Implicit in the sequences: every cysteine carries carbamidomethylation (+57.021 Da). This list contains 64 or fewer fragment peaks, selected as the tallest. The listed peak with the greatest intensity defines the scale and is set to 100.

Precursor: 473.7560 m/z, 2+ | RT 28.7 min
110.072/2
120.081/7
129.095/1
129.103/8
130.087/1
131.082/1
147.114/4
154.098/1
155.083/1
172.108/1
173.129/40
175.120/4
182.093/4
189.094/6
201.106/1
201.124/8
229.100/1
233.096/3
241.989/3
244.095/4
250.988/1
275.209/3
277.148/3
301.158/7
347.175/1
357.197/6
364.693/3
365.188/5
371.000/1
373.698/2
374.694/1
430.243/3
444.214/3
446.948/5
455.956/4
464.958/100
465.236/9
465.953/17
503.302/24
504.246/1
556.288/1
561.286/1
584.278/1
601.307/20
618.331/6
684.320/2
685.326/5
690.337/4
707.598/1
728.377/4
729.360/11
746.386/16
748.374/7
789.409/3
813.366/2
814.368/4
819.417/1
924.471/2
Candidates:
#1 SLQDPMKK - very high
Modifications: none
Formula: C40H71N11O13S
Theoretical neutral mass: 945.4954 Da
Matched intensity: 48%
Bond coverage: 6 of 7
Neutral mass: 945.497 Da
Stretches of unproven order: P5-M6
Fragment assignments:
y(1)-H2O: 129.10
y(1)-NH3: 130.09
y(1): 147.11
a(2): 173.13
int(PM-CO): 201.11
b(2): 201.12
int(PM): 229.10
int(QD): 244.10
y(2): 275.21
y(5)-NH3²⁺: 301.16
int(PMK): 357.20
y(6)-H2O²⁺: 364.69
y(6)-NH3²⁺: 365.19
y(6)²⁺: 373.70
y(7)²⁺: 430.24
b(4): 444.21
precursor-NH3²⁺: 465.24
y(4): 503.30
y(5)-NH3: 601.31
y(5): 618.33
y(6)-H2O: 728.38
y(6)-NH3: 729.36
y(6): 746.39

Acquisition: Taxonomy: Homo sapiens. Digestion: trypsin. Precursors were fragmented using HCD.